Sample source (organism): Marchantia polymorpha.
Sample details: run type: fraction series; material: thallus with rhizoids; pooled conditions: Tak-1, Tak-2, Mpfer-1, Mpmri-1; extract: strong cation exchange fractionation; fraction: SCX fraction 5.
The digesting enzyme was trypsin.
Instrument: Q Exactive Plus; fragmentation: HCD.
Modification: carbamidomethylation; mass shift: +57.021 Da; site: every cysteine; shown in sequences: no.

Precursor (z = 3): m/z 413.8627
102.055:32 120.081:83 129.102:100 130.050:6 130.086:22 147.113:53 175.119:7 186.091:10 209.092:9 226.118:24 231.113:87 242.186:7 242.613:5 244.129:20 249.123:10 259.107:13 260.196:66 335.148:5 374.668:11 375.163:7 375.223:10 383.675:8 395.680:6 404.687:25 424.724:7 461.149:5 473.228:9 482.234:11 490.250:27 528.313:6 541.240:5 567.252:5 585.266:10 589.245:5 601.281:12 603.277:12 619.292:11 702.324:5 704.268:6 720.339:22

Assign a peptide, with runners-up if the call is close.
1) EFDKTEDDLK (confidence 0.99)

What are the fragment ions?
129.102	y1-H2O
120.081	F immonium
260.196	y2
147.113	y1
102.055	a1
490.250	y4
720.339	y6
130.086	y1-NH3
244.129	internal-DK
259.107	b2-H2O
601.281	y5-H2O
603.277	b5-H2O
482.234	y8++
619.292	y5
375.223	y3
249.123	a2
473.228	y4-NH3
242.186	y2-H2O
424.724	y7++
702.324	y6-H2O
461.149	internal-TEDD